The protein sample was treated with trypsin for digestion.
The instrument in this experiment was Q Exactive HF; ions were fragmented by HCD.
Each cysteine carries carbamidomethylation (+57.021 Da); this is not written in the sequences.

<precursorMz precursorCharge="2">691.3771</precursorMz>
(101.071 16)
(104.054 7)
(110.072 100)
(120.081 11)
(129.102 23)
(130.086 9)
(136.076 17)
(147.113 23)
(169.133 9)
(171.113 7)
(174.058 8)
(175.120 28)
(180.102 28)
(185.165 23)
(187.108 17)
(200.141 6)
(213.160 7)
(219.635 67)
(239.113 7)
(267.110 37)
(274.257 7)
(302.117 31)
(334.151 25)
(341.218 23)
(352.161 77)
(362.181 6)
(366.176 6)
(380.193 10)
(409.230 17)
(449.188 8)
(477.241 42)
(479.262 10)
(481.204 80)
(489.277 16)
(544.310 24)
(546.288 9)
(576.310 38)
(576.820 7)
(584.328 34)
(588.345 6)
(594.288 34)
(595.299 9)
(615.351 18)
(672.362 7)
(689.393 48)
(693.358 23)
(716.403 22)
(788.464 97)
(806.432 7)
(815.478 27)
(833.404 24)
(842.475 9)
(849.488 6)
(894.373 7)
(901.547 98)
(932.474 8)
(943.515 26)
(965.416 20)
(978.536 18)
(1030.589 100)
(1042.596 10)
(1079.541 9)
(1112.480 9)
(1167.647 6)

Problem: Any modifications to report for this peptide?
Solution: Modifications to report: none.

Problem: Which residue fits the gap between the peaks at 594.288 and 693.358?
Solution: That is a gap of 99.070, so it matches valine (V) (residue mass 99.068).

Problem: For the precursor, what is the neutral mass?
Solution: In daltons, 1380.740, from (m/z − 1.00728) × 2.

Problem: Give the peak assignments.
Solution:
| m/z | ion |
|---|---|
| 110.072 | imm. H |
| 175.120 | y1 |
| 185.165 | internal-IV-28 |
| 187.108 | a2 |
| 213.160 | internal-IV |
| 239.113 | internal-HE-28 |
| 267.110 | internal-HE |
| 334.151 | b3-18 |
| 352.161 | b3 |
| 362.181 | internal-HEI-18 |
| 366.176 | internal-VHE |
| 380.193 | internal-HEI |
| 477.241 | y5 |
| 479.262 | internal-VHEI |
| 481.204 | b4 |
| 576.310 | y6 |
| 584.328 | y11^2 |
| 594.288 | b5 |
| 672.362 | y7-17 |
| 689.393 | y7 |
| 693.358 | b6 |
| 788.464 | y8 |
| 901.547 | y9 |
| 1030.589 | y10 |
| 1167.647 | y11 |

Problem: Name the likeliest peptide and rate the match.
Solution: DVHEIVLVGGSTR
Confidence: very high

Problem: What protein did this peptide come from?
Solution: Endoplasmic reticulum chaperone BiP (Hsc70-3, P29844), residues 355 to 367; number of other genes with the same peptide: 1.

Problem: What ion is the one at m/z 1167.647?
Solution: The ion y11 accounts for m/z 1167.647: the last 11 residues (HEIVLVGGSTR), charge 1+.

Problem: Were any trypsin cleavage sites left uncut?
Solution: The peptide contains none.